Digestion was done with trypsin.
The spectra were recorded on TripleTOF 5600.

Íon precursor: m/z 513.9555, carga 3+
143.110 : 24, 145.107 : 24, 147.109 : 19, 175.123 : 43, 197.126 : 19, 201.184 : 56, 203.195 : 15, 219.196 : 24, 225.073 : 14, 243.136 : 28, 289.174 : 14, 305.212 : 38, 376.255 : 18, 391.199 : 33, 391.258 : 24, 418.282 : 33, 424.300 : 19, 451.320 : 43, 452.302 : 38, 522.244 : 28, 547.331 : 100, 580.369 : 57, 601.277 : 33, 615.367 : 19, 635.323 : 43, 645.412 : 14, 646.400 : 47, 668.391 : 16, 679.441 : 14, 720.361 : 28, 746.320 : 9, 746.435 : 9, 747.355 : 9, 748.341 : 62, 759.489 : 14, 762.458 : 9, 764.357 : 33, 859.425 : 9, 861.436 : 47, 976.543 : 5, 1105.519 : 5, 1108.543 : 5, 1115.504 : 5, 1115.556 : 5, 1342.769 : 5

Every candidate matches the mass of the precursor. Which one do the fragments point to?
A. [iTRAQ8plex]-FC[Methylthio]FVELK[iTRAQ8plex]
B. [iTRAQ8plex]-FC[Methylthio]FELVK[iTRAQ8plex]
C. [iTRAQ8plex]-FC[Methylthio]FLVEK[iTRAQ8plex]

Best fit: C

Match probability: 98%
Identified fragments:
mz,ion
748.341,b3+
580.369,y2+
861.436,b4+
451.320,y1+
305.212,whole tag
601.277,b2+
720.361,a3+
679.441,y3+